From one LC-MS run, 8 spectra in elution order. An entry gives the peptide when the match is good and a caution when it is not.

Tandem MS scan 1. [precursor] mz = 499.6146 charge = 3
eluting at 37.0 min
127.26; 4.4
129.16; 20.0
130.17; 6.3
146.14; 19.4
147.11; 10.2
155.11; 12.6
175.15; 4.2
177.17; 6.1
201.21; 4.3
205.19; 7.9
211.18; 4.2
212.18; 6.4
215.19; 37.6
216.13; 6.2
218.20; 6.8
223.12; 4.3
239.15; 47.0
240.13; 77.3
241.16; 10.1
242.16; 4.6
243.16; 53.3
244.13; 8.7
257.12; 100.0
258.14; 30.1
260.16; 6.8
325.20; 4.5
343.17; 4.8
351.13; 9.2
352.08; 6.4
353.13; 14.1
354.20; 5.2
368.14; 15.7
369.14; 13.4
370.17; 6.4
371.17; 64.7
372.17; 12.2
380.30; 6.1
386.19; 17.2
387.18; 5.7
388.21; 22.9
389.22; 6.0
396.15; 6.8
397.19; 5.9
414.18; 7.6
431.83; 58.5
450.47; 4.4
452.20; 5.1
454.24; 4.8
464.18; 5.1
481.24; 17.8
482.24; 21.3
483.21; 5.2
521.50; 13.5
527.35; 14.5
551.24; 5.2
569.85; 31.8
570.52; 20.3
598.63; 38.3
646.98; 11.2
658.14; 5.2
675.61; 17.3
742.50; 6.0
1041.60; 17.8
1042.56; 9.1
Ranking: {"FGPGPPCVSKPLVAK": "99%"}
Chemical formula: C70H113N17O17S
Order not fixed by the main ion series: P6-V8, S9-K10, P11-V13, A14-K15
Fragment matches:
127.26; 4.4 "?"
129.16; 20.0 "y1-H2O"
130.17; 6.3 "?"
146.14; 19.4 "?"
147.11; 10.2 "?"
155.11; 12.6 "?"
175.15; 4.2 "?"
177.17; 6.1 "a2"
201.21; 4.3 "y2-NH3"
205.19; 7.9 "b2"
211.18; 4.2 "?"
212.18; 6.4 "?"
215.19; 37.6 "?"
216.13; 6.2 "?"
218.20; 6.8 "y2"
223.12; 4.3 "?"
239.15; 47.0 "?"
240.13; 77.3 "?"
241.16; 10.1 "?"
242.16; 4.6 "?"
243.16; 53.3 "?"
244.13; 8.7 "?"
257.12; 100.0 "?"
258.14; 30.1 "?"
260.16; 6.8 "?"
325.20; 4.5 "?"
343.17; 4.8 "?"
351.13; 9.2 "?"
352.08; 6.4 "?"
353.13; 14.1 "?"
354.20; 5.2 "?"
368.14; 15.7 "?"
369.14; 13.4 "?"
370.17; 6.4 "?"
371.17; 64.7 "?"
372.17; 12.2 "?"
380.30; 6.1 "?"
386.19; 17.2 "?"
387.18; 5.7 "?"
388.21; 22.9 "?"
389.22; 6.0 "?"
396.15; 6.8 "?"
397.19; 5.9 "?"
414.18; 7.6 "?"
431.83; 58.5 "y13^3+"
450.47; 4.4 "?"
452.20; 5.1 "?"
454.24; 4.8 "?"
464.18; 5.1 "?"
481.24; 17.8 "?"
482.24; 21.3 "?"
483.21; 5.2 "?"
521.50; 13.5 "y10^2+"
527.35; 14.5 "y5"
551.24; 5.2 "?"
569.85; 31.8 "y11^2+"
570.52; 20.3 "?"
598.63; 38.3 "y12^2+"
646.98; 11.2 "y13^2+"
658.14; 5.2 "?"
675.61; 17.3 "y14^2+"
742.50; 6.0 "y7"
1041.60; 17.8 "y10"
1042.56; 9.1 "y10 isotope"

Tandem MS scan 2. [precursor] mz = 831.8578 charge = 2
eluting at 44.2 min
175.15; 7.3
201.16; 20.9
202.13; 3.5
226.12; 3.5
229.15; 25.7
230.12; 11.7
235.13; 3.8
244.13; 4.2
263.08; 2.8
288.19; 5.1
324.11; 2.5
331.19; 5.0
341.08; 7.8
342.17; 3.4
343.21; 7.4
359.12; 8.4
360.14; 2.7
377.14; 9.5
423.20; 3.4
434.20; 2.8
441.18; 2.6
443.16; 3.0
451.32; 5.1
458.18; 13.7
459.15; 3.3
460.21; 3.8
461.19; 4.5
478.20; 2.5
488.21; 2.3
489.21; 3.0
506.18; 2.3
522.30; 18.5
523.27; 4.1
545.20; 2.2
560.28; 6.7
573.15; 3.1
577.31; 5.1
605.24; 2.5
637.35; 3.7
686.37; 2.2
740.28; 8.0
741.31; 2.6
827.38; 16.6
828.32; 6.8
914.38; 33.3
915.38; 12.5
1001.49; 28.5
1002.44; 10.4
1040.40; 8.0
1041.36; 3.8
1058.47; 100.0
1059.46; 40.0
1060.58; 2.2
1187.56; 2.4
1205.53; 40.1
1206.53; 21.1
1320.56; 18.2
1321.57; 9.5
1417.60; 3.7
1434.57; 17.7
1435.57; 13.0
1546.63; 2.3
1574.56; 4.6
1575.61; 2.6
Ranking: {"VENDFGSSSCDAYLR": "99%"}
Chemical formula: C69H103N19O27S
Order not fixed by the main ion series: V1-E2
Fragment matches:
175.15; 7.3 "y1"
201.16; 20.9 "a2"
202.13; 3.5 "?"
226.12; 3.5 "?"
229.15; 25.7 "b2"
230.12; 11.7 "?"
235.13; 3.8 "?"
244.13; 4.2 "?"
263.08; 2.8 "?"
288.19; 5.1 "y2"
324.11; 2.5 "?"
331.19; 5.0 "?"
341.08; 7.8 "?"
342.17; 3.4 "?"
343.21; 7.4 "b3"
359.12; 8.4 "?"
360.14; 2.7 "?"
377.14; 9.5 "?"
423.20; 3.4 "?"
434.20; 2.8 "y3-NH3"
441.18; 2.6 "b4-NH3"
443.16; 3.0 "?"
451.32; 5.1 "y3"
458.18; 13.7 "b4"
459.15; 3.3 "b4 isotope"
460.21; 3.8 "?"
461.19; 4.5 "?"
478.20; 2.5 "?"
488.21; 2.3 "?"
489.21; 3.0 "?"
506.18; 2.3 "?"
522.30; 18.5 "y4"
523.27; 4.1 "y4 isotope"
545.20; 2.2 "?"
560.28; 6.7 "?"
573.15; 3.1 "?"
577.31; 5.1 "a5"
605.24; 2.5 "b5"
637.35; 3.7 "y5"
686.37; 2.2 "?"
740.28; 8.0 "y6"
741.31; 2.6 "y6 isotope"
827.38; 16.6 "y7"
828.32; 6.8 "y7 isotope"
914.38; 33.3 "y8"
915.38; 12.5 "y8 isotope"
1001.49; 28.5 "y9"
1002.44; 10.4 "y9 isotope"
1040.40; 8.0 "y10-H2O"
1041.36; 3.8 "?"
1058.47; 100.0 "y10"
1059.46; 40.0 "y10 isotope"
1060.58; 2.2 "?"
1187.56; 2.4 "y11-H2O"
1205.53; 40.1 "y11"
1206.53; 21.1 "y11 isotope"
1320.56; 18.2 "y12"
1321.57; 9.5 "y12 isotope"
1417.60; 3.7 "y13-NH3"
1434.57; 17.7 "y13"
1435.57; 13.0 "y13 isotope"
1546.63; 2.3 "y14-NH3"
1574.56; 4.6 "?"
1575.61; 2.6 "?"

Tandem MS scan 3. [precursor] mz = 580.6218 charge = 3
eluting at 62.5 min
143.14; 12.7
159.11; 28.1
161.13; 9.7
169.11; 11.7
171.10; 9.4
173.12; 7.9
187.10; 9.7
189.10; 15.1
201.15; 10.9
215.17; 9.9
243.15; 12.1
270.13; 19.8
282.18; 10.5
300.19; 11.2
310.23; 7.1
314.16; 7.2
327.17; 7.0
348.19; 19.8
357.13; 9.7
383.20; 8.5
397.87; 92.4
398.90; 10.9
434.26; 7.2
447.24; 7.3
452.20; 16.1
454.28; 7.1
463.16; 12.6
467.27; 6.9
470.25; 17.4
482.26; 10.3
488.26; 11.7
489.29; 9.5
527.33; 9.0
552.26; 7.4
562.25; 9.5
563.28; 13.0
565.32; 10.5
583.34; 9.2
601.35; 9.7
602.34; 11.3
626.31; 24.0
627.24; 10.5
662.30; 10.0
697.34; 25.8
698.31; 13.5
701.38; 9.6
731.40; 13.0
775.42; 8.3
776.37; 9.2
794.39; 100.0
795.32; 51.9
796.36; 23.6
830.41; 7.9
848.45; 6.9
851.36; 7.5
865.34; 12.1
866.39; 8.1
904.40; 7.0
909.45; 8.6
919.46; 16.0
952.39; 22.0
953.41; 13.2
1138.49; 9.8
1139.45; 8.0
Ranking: {"STVSLIWSAPAYDGGSK at M+1": "90%"}
Chemical formula: C78H119N19O26
Order not fixed by the main ion series: S1-T2, V3-L5, G14-K17
Fragment matches:
143.14; 12.7 "?"
159.11; 28.1 "immonium W"
161.13; 9.7 "a2"
169.11; 11.7 "?"
171.10; 9.4 "b2-H2O"
173.12; 7.9 "?"
187.10; 9.7 "?"
189.10; 15.1 "b2"
201.15; 10.9 "?"
215.17; 9.9 "?"
243.15; 12.1 "?"
270.13; 19.8 "b3-H2O"
282.18; 10.5 "?"
300.19; 11.2 "?"
310.23; 7.1 "?"
314.16; 7.2 "?"
327.17; 7.0 "?"
348.19; 19.8 "y4"
357.13; 9.7 "b4-H2O"
383.20; 8.5 "?"
397.87; 92.4 "y8^2+"
398.90; 10.9 "?"
434.26; 7.2 "?"
447.24; 7.3 "?"
452.20; 16.1 "?"
454.28; 7.1 "?"
463.16; 12.6 "y5"
467.27; 6.9 "?"
470.25; 17.4 "b5-H2O"
482.26; 10.3 "?"
488.26; 11.7 "b5"
489.29; 9.5 "?"
527.33; 9.0 "?"
552.26; 7.4 "?"
562.25; 9.5 "?"
563.28; 13.0 "?"
565.32; 10.5 "?"
583.34; 9.2 "b6-H2O"
601.35; 9.7 "b6"
602.34; 11.3 "?"
626.31; 24.0 "y6"
627.24; 10.5 "y6 isotope"
662.30; 10.0 "?"
697.34; 25.8 "y7"
698.31; 13.5 "y7 isotope"
701.38; 9.6 "?"
731.40; 13.0 "?"
775.42; 8.3 "?"
776.37; 9.2 "y15^2+ or y8-H2O"
794.39; 100.0 "y8"
795.32; 51.9 "y8 isotope"
796.36; 23.6 "?"
830.41; 7.9 "?"
848.45; 6.9 "y9-NH3"
851.36; 7.5 "?"
865.34; 12.1 "y9"
866.39; 8.1 "y9 isotope"
904.40; 7.0 "?"
909.45; 8.6 "?"
919.46; 16.0 "?"
952.39; 22.0 "y10"
953.41; 13.2 "y10 isotope"
1138.49; 9.8 "y11"
1139.45; 8.0 "y11 isotope"

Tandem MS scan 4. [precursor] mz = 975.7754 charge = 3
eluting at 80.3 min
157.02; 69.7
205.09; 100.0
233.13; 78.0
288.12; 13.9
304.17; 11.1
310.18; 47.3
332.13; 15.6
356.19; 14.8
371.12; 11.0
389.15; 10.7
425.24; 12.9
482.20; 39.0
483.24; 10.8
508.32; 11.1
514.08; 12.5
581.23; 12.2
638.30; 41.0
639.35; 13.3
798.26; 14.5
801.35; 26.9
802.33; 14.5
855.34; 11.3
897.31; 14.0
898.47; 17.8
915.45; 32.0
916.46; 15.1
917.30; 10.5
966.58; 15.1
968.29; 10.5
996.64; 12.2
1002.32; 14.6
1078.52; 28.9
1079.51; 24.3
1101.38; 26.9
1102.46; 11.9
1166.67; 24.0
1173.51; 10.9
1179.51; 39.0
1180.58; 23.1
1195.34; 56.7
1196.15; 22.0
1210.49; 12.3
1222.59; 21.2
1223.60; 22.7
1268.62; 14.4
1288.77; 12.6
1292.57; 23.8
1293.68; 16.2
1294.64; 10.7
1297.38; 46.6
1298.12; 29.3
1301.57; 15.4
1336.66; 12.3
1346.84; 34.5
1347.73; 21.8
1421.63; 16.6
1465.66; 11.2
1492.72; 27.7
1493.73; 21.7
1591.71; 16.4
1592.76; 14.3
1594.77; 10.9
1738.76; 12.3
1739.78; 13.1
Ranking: {"TMVGFGPEDDHFVAELTYNYGVGDYK at M+1": "90%"}
Chemical formula: C133H186N30O43S
Order not fixed by the main ion series: T1-M2, P7-H11, Y25-K26
Fragment matches:
157.02; 69.7 "?"
205.09; 100.0 "a2"
233.13; 78.0 "b2"
288.12; 13.9 "?"
304.17; 11.1 "a3"
310.18; 47.3 "y2"
332.13; 15.6 "b3"
356.19; 14.8 "?"
371.12; 11.0 "b4-H2O"
389.15; 10.7 "b4"
425.24; 12.9 "y3"
482.20; 39.0 "y4"
483.24; 10.8 "y4 isotope"
508.32; 11.1 "?"
514.08; 12.5 "?"
581.23; 12.2 "y5"
638.30; 41.0 "y6"
639.35; 13.3 "y6 isotope"
798.26; 14.5 "?"
801.35; 26.9 "y7"
802.33; 14.5 "y7 isotope"
855.34; 11.3 "?"
897.31; 14.0 "y8-H2O"
898.47; 17.8 "y8-NH3 or y24^3+"
915.45; 32.0 "y8"
916.46; 15.1 "y8 isotope"
917.30; 10.5 "?"
966.58; 15.1 "?"
968.29; 10.5 "?"
996.64; 12.2 "?"
1002.32; 14.6 "?"
1078.52; 28.9 "y9"
1079.51; 24.3 "y9 isotope"
1101.38; 26.9 "?"
1102.46; 11.9 "?"
1166.67; 24.0 "y20^2+"
1173.51; 10.9 "?"
1179.51; 39.0 "y10"
1180.58; 23.1 "y10 isotope"
1195.34; 56.7 "y21^2+"
1196.15; 22.0 "?"
1210.49; 12.3 "?"
1222.59; 21.2 "?"
1223.60; 22.7 "?"
1268.62; 14.4 "y22^2+"
1288.77; 12.6 "?"
1292.57; 23.8 "y11"
1293.68; 16.2 "y11 isotope"
1294.64; 10.7 "?"
1297.38; 46.6 "y23^2+"
1298.12; 29.3 "?"
1301.57; 15.4 "?"
1336.66; 12.3 "?"
1346.84; 34.5 "y24^2+"
1347.73; 21.8 "?"
1421.63; 16.6 "y12"
1465.66; 11.2 "?"
1492.72; 27.7 "y13"
1493.73; 21.7 "y13 isotope"
1591.71; 16.4 "y14"
1592.76; 14.3 "y14 isotope"
1594.77; 10.9 "?"
1738.76; 12.3 "y15"
1739.78; 13.1 "y15 isotope"

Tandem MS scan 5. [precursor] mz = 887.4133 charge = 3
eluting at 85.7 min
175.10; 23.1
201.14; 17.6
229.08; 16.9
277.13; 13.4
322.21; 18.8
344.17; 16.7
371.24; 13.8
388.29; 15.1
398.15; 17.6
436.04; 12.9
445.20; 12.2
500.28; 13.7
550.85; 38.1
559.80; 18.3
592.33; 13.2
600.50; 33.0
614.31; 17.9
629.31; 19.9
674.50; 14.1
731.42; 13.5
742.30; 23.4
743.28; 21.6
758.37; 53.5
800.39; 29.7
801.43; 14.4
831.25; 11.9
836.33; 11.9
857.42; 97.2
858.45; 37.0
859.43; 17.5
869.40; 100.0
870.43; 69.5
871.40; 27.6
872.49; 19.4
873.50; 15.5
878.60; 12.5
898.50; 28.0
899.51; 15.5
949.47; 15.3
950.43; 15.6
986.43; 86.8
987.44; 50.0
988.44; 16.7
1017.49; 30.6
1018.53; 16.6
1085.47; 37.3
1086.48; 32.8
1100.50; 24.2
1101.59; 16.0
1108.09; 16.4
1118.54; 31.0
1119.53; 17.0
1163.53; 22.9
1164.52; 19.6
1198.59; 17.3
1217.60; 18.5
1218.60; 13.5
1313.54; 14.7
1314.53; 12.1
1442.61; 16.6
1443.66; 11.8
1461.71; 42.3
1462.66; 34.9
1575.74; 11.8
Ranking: {"RDVEELQFTVEDLVEGGEYEFR at M+1": "70%", "RDVEELQ[Deamidated]FTVEDLVEGGEYEFR": "5%"}
Fragment matches, taking the likeliest candidate:
175.10; 23.1 "y1"
201.14; 17.6 "?"
229.08; 16.9 "?"
277.13; 13.4 "?"
322.21; 18.8 "y2"
344.17; 16.7 "?"
371.24; 13.8 "b3"
388.29; 15.1 "?"
398.15; 17.6 "?"
436.04; 12.9 "b7^2+"
445.20; 12.2 "?"
500.28; 13.7 "b4"
550.85; 38.1 "?"
559.80; 18.3 "b9^2+"
592.33; 13.2 "?"
600.50; 33.0 "?"
614.31; 17.9 "y4"
629.31; 19.9 "b5"
674.50; 14.1 "?"
731.42; 13.5 "b12^2+"
742.30; 23.4 "b6"
743.28; 21.6 "?"
758.37; 53.5 "?"
800.39; 29.7 "y6"
801.43; 14.4 "y6 isotope"
831.25; 11.9 "?"
836.33; 11.9 "?"
857.42; 97.2 "y7"
858.45; 37.0 "y7 isotope"
859.43; 17.5 "?"
869.40; 100.0 "?"
870.43; 69.5 "?"
871.40; 27.6 "?"
872.49; 19.4 "?"
873.50; 15.5 "?"
878.60; 12.5 "?"
898.50; 28.0 "?"
899.51; 15.5 "?"
949.47; 15.3 "?"
950.43; 15.6 "?"
986.43; 86.8 "y8"
987.44; 50.0 "y8 isotope"
988.44; 16.7 "?"
1017.49; 30.6 "b8"
1018.53; 16.6 "b8 isotope"
1085.47; 37.3 "y9"
1086.48; 32.8 "?"
1100.50; 24.2 "b9-H2O"
1101.59; 16.0 "b9-H2O isotope"
1108.09; 16.4 "?"
1118.54; 31.0 "b9"
1119.53; 17.0 "b9 isotope"
1163.53; 22.9 "?"
1164.52; 19.6 "?"
1198.59; 17.3 "y10"
1217.60; 18.5 "b10"
1218.60; 13.5 "b10 isotope"
1313.54; 14.7 "y11"
1314.53; 12.1 "y11 isotope"
1442.61; 16.6 "y12"
1443.66; 11.8 "y12 isotope"
1461.71; 42.3 "b12"
1462.66; 34.9 "b12 isotope"
1575.74; 11.8 "?"

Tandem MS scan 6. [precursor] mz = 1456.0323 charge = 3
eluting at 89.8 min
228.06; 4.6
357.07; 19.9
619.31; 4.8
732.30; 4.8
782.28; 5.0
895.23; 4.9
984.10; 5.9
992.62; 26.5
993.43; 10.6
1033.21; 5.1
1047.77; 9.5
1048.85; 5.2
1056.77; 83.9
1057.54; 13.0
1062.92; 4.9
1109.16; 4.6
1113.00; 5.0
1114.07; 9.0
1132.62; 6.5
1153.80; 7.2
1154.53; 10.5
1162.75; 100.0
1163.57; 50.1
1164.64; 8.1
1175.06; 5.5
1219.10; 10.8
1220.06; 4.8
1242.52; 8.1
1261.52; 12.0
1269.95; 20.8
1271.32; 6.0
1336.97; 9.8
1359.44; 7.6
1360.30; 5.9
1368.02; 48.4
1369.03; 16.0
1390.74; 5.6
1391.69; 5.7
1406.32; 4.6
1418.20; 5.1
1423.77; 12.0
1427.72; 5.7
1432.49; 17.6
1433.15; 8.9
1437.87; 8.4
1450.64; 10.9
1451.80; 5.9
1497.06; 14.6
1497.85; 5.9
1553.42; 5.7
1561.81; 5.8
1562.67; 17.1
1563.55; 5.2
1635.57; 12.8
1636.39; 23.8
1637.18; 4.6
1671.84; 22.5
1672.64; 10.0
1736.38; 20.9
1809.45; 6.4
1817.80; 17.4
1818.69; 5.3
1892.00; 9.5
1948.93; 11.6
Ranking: {"LNEIDFYEAFMEEPVTIPDKPN[Deamidated]SEEEIVNFVEEHRR": "15%", "LNEIDFYEAFMEEPVTIPDKPNSEEEIVN[Deamidated]FVEEHRR": "10%"}
Fragment matches, taking the likeliest candidate:
228.06; 4.6 "b2"
357.07; 19.9 "b3"
619.31; 4.8 "?"
732.30; 4.8 "b6"
782.28; 5.0 "?"
895.23; 4.9 "b7"
984.10; 5.9 "?"
992.62; 26.5 "?"
993.43; 10.6 "?"
1033.21; 5.1 "?"
1047.77; 9.5 "?"
1048.85; 5.2 "?"
1056.77; 83.9 "y17^2+"
1057.54; 13.0 "?"
1062.92; 4.9 "?"
1109.16; 4.6 "?"
1113.00; 5.0 "?"
1114.07; 9.0 "?"
1132.62; 6.5 "?"
1153.80; 7.2 "?"
1154.53; 10.5 "y19-NH3^2+ or y19-H2O^2+"
1162.75; 100.0 "y19^2+"
1163.57; 50.1 "?"
1164.64; 8.1 "?"
1175.06; 5.5 "?"
1219.10; 10.8 "?"
1220.06; 4.8 "?"
1242.52; 8.1 "b10"
1261.52; 12.0 "?"
1269.95; 20.8 "y21^2+"
1271.32; 6.0 "?"
1336.97; 9.8 "?"
1359.44; 7.6 "?"
1360.30; 5.9 "?"
1368.02; 48.4 "y23^2+"
1369.03; 16.0 "?"
1390.74; 5.6 "?"
1391.69; 5.7 "?"
1406.32; 4.6 "?"
1418.20; 5.1 "?"
1423.77; 12.0 "y24-H2O^2+"
1427.72; 5.7 "y11"
1432.49; 17.6 "y24^2+"
1433.15; 8.9 "?"
1437.87; 8.4 "?"
1450.64; 10.9 "?"
1451.80; 5.9 "?"
1497.06; 14.6 "y25^2+"
1497.85; 5.9 "?"
1553.42; 5.7 "?"
1561.81; 5.8 "?"
1562.67; 17.1 "y26^2+"
1563.55; 5.2 "?"
1635.57; 12.8 "?"
1636.39; 23.8 "y27^2+"
1637.18; 4.6 "?"
1671.84; 22.5 "y28^2+"
1672.64; 10.0 "?"
1736.38; 20.9 "y29^2+"
1809.45; 6.4 "?"
1817.80; 17.4 "y30^2+"
1818.69; 5.3 "?"
1892.00; 9.5 "?"
1948.93; 11.6 "y32^2+"

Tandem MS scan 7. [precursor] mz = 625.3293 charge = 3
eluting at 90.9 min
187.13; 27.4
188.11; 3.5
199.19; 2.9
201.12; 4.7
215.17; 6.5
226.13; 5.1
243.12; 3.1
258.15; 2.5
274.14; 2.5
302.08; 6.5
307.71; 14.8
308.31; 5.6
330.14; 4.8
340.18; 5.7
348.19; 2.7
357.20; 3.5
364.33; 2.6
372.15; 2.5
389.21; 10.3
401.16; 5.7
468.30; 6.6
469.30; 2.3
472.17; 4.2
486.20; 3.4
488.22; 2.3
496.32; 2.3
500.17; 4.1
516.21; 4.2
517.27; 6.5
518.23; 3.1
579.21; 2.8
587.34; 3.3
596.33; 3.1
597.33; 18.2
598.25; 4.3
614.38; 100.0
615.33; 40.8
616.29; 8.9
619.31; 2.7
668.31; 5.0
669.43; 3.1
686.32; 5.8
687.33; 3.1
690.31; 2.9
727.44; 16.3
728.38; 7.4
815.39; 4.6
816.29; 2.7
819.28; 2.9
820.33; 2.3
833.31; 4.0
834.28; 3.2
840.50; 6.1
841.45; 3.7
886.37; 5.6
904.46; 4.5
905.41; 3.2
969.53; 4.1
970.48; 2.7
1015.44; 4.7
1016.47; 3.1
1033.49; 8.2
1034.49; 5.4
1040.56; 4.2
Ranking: {"TIDWVAFAEIIPQNQK at M+1": "90%"}
Chemical formula: C87H133N21O25
Order not fixed by the main ion series: T1-I2, V5-A6, P12-Q13, N14-K16
Fragment matches:
187.13; 27.4 "a2"
188.11; 3.5 "?"
199.19; 2.9 "?"
201.12; 4.7 "?"
215.17; 6.5 "b2"
226.13; 5.1 "?"
243.12; 3.1 "?"
258.15; 2.5 "y2-NH3"
274.14; 2.5 "?"
302.08; 6.5 "?"
307.71; 14.8 "y5^2+"
308.31; 5.6 "?"
330.14; 4.8 "b3"
340.18; 5.7 "?"
348.19; 2.7 "?"
357.20; 3.5 "?"
364.33; 2.6 "?"
372.15; 2.5 "y3-NH3"
389.21; 10.3 "y3"
401.16; 5.7 "?"
468.30; 6.6 "?"
469.30; 2.3 "?"
472.17; 4.2 "?"
486.20; 3.4 "?"
488.22; 2.3 "?"
496.32; 2.3 "?"
500.17; 4.1 "?"
516.21; 4.2 "b4"
517.27; 6.5 "?"
518.23; 3.1 "?"
579.21; 2.8 "?"
587.34; 3.3 "?"
596.33; 3.1 "y5-H2O"
597.33; 18.2 "b5-H2O or y5-NH3"
598.25; 4.3 "?"
614.38; 100.0 "y5"
615.33; 40.8 "?"
616.29; 8.9 "?"
619.31; 2.7 "?"
668.31; 5.0 "b6-H2O"
669.43; 3.1 "?"
686.32; 5.8 "b6"
687.33; 3.1 "b6 isotope"
690.31; 2.9 "?"
727.44; 16.3 "y6"
728.38; 7.4 "y6 isotope"
815.39; 4.6 "b7-H2O"
816.29; 2.7 "b7-H2O isotope"
819.28; 2.9 "?"
820.33; 2.3 "?"
833.31; 4.0 "?"
834.28; 3.2 "?"
840.50; 6.1 "y7"
841.45; 3.7 "y7 isotope"
886.37; 5.6 "?"
904.46; 4.5 "b8"
905.41; 3.2 "b8 isotope"
969.53; 4.1 "y8"
970.48; 2.7 "y8 isotope"
1015.44; 4.7 "b9-H2O"
1016.47; 3.1 "b9-H2O isotope"
1033.49; 8.2 "b9"
1034.49; 5.4 "b9 isotope"
1040.56; 4.2 "y9"

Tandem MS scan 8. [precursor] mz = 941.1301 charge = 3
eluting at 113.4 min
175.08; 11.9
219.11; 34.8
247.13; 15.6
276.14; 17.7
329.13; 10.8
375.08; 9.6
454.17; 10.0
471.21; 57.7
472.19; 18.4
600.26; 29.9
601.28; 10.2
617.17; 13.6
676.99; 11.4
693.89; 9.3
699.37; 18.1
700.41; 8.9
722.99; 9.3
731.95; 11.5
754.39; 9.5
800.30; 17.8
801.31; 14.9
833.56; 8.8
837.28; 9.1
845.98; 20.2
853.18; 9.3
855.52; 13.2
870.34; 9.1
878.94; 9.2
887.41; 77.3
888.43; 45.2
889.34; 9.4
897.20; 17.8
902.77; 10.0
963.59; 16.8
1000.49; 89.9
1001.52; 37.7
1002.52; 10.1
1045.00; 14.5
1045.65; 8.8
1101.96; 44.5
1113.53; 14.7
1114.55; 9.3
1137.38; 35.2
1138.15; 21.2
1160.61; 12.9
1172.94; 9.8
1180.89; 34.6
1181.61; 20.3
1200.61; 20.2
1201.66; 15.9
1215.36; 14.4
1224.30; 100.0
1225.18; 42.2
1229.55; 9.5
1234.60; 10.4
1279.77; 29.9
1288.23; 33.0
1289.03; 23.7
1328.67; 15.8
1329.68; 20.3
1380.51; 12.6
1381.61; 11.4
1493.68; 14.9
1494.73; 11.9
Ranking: {"VFQSSANYAENFIQSIISTVEPAQR, carrying a sodium ion in place of a proton (+21.982 Da) at an undetermined site": "90%"}
Fragment matches:
175.08; 11.9 "y1"
219.11; 34.8 "a2"
247.13; 15.6 "b2"
276.14; 17.7 "?"
329.13; 10.8 "?"
375.08; 9.6 "b3"
454.17; 10.0 "y4-NH3"
471.21; 57.7 "y4"
472.19; 18.4 "y4 isotope"
600.26; 29.9 "y5"
601.28; 10.2 "y5 isotope"
617.17; 13.6 "?"
676.99; 11.4 "?"
693.89; 9.3 "?"
699.37; 18.1 "y6"
700.41; 8.9 "y6 isotope"
722.99; 9.3 "?"
731.95; 11.5 "?"
754.39; 9.5 "?"
800.30; 17.8 "y7"
801.31; 14.9 "?"
833.56; 8.8 "?"
837.28; 9.1 "?"
845.98; 20.2 "b15-H2O^2+"
853.18; 9.3 "?"
855.52; 13.2 "?"
870.34; 9.1 "y8-NH3"
878.94; 9.2 "?"
887.41; 77.3 "y8"
888.43; 45.2 "y8 isotope"
889.34; 9.4 "?"
897.20; 17.8 "?"
902.77; 10.0 "?"
963.59; 16.8 "?"
1000.49; 89.9 "y9"
1001.52; 37.7 "y9 isotope"
1002.52; 10.1 "?"
1045.00; 14.5 "y18^2+"
1045.65; 8.8 "?"
1101.96; 44.5 "y19^2+"
1113.53; 14.7 "y10"
1114.55; 9.3 "y10 isotope"
1137.38; 35.2 "y20^2+"
1138.15; 21.2 "?"
1160.61; 12.9 "?"
1172.94; 9.8 "?"
1180.89; 34.6 "y21^2+"
1181.61; 20.3 "?"
1200.61; 20.2 "y11"
1201.66; 15.9 "y11 isotope"
1215.36; 14.4 "?"
1224.30; 100.0 "y22^2+"
1225.18; 42.2 "?"
1229.55; 9.5 "?"
1234.60; 10.4 "?"
1279.77; 29.9 "?"
1288.23; 33.0 "y23^2+"
1289.03; 23.7 "?"
1328.67; 15.8 "y12"
1329.68; 20.3 "?"
1380.51; 12.6 "b12"
1381.61; 11.4 "b12 isotope"
1493.68; 14.9 "b13"
1494.73; 11.9 "b13 isotope"

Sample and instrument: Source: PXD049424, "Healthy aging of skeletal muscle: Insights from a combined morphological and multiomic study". The biological source of the sample is Homo sapiens. Sample conditions: material: skeletal muscle biopsy; clinical group: healthy (no neuromuscular disorder); extract: whole tissue protein lysate, tryptic digest. Proteins were digested with trypsin. Tandem mass spectra were obtained on Orbitrap Fusion Lumos by means of HCD fragmentation. Fragments were measured at unit resolution, so match them within 0.5 m/z.